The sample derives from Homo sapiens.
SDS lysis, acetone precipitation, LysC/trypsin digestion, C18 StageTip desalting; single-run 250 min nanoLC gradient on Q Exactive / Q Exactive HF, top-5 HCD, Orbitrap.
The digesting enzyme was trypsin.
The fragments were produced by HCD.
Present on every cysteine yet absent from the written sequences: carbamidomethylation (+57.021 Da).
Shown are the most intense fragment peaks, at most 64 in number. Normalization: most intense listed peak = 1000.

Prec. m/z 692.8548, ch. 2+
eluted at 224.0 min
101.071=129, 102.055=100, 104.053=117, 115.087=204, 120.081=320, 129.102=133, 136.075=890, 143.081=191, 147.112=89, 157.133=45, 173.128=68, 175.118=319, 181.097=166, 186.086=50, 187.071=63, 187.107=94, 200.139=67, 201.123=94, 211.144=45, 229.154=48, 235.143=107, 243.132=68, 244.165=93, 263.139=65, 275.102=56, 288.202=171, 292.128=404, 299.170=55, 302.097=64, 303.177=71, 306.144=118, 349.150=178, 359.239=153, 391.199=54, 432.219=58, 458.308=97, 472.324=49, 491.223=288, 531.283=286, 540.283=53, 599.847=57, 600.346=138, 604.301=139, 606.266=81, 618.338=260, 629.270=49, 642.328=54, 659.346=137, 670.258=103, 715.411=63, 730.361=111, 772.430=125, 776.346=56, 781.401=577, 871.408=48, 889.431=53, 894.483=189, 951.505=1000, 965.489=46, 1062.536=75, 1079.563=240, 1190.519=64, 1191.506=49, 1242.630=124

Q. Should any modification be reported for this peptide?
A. Yes, this peptide has carbamylation on the N-terminus.

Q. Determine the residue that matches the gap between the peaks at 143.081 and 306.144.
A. Taking the difference yields 163.063, in agreement with tyrosine (Y), residue mass 163.063.

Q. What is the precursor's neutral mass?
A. It is 1383.695 Da, since (m/z − 1.00728) × 2 gives that value.

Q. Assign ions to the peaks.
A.
| m/z | ion |
|---|---|
| 175.118 | y1 +R |
| 288.202 | y2 +I |
| 359.239 | y3 +A |
| 458.308 | y4 +V |
| 618.338 | y5 +C |
| 781.401 | y6 +Y |
| 391.199 | y6++ |
| 894.483 | y7 +L |
| 951.505 | y8 +G |
| 1079.563 | y9 +Q |
| 540.283 | y9++ |
| 1242.630 | y10 +Y |
| 143.081 | b1 +(carb)-V |
| 306.144 | b2 +Y |
| 491.223 | b4 +QG |
| 604.301 | b5 +L |
| 1062.536 | y9-NH3 |
| 115.087 | a1 |
| 186.086 | int(QG) |
| 292.128 | int(YQ) |
| 299.170 | int(QGL) |
| 349.150 | int(YQG) |
| 101.071 | immonium Q |
| 136.075 | immonium Y |

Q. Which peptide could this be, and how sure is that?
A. (carb)-VYQGLYCVAIR
Confidence in the match: 0.99
Other candidates: -

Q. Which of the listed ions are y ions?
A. y1, y2, y3, y4, y5, y6, y7, y8, y9 and y10.

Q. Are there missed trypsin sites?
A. No.